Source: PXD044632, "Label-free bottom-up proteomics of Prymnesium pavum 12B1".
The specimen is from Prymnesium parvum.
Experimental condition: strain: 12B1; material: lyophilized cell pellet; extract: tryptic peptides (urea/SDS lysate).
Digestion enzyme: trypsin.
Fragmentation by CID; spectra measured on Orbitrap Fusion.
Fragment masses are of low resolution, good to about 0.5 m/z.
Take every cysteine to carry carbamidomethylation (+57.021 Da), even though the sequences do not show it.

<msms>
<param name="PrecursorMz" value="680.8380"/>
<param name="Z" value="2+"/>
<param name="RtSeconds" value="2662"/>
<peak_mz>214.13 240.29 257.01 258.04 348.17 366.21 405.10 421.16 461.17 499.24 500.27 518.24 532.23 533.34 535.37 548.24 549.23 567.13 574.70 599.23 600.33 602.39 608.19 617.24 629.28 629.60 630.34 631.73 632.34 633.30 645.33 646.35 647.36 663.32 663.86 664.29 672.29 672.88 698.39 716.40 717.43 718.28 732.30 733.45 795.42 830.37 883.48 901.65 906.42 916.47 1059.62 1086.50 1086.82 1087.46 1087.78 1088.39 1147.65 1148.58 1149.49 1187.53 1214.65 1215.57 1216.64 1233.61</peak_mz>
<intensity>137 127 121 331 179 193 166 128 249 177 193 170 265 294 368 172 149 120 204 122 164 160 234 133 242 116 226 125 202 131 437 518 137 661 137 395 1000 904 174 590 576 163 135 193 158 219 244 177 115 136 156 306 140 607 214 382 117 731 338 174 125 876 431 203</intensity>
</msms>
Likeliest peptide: GRPGNFSPSWQK
Estimated probability: 99%
Modified residues: none | Precursor mass error: -5.1 ppm | Share of listed intensity explained: 23% | Bond coverage: 7 of 11 | Source protein: Uncharacterized protein (AB1Y20_022078, A0AB34JF42)
Ion assignments: 214.13 is b2, 461.17 is y3, 548.24 is y4, 629.28 is b6, 645.33 is y5, 672.29 is precursor-H2O^2+, 698.39 is b7-H2O, 716.40 is b7, 732.30 is y6, 795.42 is b8-H2O, 883.48 is b9-NH3, 1086.50 is b10, 1147.65 is y10, 1214.65 is b11